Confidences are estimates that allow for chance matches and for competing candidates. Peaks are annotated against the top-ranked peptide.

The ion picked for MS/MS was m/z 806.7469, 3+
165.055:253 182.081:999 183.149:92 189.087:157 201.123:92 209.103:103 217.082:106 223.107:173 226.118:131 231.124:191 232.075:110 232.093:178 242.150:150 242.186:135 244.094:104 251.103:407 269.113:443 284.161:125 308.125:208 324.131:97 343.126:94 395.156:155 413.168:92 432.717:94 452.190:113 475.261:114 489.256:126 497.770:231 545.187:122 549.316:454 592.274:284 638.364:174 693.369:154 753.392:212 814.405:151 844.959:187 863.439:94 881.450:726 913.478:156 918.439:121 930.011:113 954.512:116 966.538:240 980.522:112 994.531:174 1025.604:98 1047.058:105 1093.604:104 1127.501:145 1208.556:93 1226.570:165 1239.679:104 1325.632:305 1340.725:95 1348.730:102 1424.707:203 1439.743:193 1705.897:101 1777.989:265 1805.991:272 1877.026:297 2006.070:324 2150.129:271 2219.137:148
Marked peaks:
  182.081 y1
  269.113 y2
  413.168 y4
  1127.501 y11
  1226.570 y12
  1325.632 y13
  1424.707 y14
  189.087 b2
  638.364 b6
  753.392 b7
  881.450 b8
  994.531 b9
  497.770 b9++
  1093.604 b10
  1805.991 b17
  1877.026 b18
  2006.070 b19
  1047.058 b20++
  2150.129 b21
  251.103 y2-H2O
  308.125 y3-H2O
  395.156 y4-H2O
  1208.556 y12-H2O
  549.316 b5-H2O
  863.439 b8-H2O
  432.717 b8-NH3++
  489.256 b9-NH3++
  844.959 b16-H2O++
  930.011 b18-H2O++
  2219.137 b22-H2O
  966.538 a9
  1777.989 a17
  209.103 int HA
  217.082 int ES
  232.093 int SGS
  242.150 int QI
  242.186 int IK
  244.094 int DQ
  324.131 int HAD
  452.190 int HADQ
Ranking:
  STIKHADQIVVVDRGSVAESGSY | confident, 99%
Modifications: none
Elemental formula: C103H168N30O37
Calculated monoisotopic mass: 2417.2187 Da
Share of listed intensity explained: 73%
Backbone bonds with an ion: 14 of 22
From protein: ABC transmembrane type-1 domain-containing protein (haf-3, O17895)
Observed mass: 2417.219 Da

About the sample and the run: Sample species: Caenorhabditis elegans. Conditions of this sample: strain: syp-4::ha(ie29); gfp::cosa-1(meIs8); genotype: HA-tagged SYP-4, GFP-tagged COSA-1; material: meiotic nuclei from germline; time: young adult (48 hours after L1); medium: peptone-enriched nematode growth medium with E. coli OP50; treatment: bait: anti-HA antibody (SYP-4::HA); extract: anti-HA immunoprecipitation, in-gel digestion. The peptides result from digestion with chymotrypsin.